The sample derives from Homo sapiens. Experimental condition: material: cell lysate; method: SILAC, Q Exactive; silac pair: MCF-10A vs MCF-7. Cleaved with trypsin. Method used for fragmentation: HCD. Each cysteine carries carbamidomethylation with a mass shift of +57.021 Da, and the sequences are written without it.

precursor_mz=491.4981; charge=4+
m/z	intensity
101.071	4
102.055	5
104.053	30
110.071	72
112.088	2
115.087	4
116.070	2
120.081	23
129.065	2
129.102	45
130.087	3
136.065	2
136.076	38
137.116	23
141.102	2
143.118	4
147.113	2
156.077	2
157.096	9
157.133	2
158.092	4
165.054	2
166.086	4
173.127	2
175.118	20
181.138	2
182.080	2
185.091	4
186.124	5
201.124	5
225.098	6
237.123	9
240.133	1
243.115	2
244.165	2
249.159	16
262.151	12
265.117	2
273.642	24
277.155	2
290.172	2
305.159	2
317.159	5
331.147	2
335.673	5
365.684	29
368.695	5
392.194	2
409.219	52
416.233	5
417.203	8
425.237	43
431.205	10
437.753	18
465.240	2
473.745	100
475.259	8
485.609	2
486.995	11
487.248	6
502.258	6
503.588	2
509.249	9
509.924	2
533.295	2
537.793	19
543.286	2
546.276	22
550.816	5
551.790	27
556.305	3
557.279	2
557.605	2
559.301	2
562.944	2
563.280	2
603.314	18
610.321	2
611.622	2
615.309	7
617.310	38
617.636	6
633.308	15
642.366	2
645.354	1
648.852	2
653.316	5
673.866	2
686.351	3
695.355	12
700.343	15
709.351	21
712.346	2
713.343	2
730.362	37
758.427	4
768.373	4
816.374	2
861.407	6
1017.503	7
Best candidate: IYGGRQRN(deam)GVMPSHFSR
Chance of being right: 0.99
Other candidates: none in contention
Calculated mass: 1961.9642 Da | Precursor error: -0.5 ppm
Fragment assignments: 473.745 -> b8++; 110.071 -> immonium H; 409.219 -> y3+; 129.102 -> internal-GV-CO; 617.310 -> b11++; 136.076 -> immonium Y; 730.362 -> y6+; 104.053 -> immonium M; 365.684 -> y6++; 551.790 -> b10++; 273.642 -> y4++; 120.081 -> immonium F; 546.276 -> y4+; 709.351 -> b13++; 175.118 -> y1+; 249.159 -> a2+; 633.308 -> y5+; 700.343 -> b13-H2O++; 262.151 -> y2+; 486.995 -> precursor-H2O++++; 431.205 -> y7++; 509.249 -> y9++; 157.096 -> internal-GV; 1017.503 -> y9+; 502.258 -> b9++; 487.248 -> precursor-H2O++++ isotope; 861.407 -> y7+; 225.098 -> internal-SH; 416.233 -> b7++; 317.159 -> y5++; 101.071 -> immonium Q; 185.091 -> internal-PS; 158.092 -> y1-NH3+; 563.280 -> y15+++ isotope; 713.343 -> y6-NH3+; 712.346 -> y6-H2O+; 277.155 -> b2+; 392.194 -> y3-NH3+; 562.944 -> y15+++; 112.088 -> immonium R-NH3